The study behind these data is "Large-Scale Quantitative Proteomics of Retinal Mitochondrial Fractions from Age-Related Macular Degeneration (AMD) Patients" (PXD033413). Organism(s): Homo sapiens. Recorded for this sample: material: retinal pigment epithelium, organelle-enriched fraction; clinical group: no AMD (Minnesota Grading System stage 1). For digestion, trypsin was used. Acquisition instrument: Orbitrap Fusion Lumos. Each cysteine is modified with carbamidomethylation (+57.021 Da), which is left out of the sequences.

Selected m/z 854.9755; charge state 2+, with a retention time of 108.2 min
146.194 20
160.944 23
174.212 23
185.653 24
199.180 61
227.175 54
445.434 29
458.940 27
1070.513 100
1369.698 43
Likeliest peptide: LLLSVLPQHVAMEMK (about even)
Observed mass: 1707.936 Da
Assigned peaks: 1070.513 y9; 1369.698 y12; 227.175 b2; 199.180 a2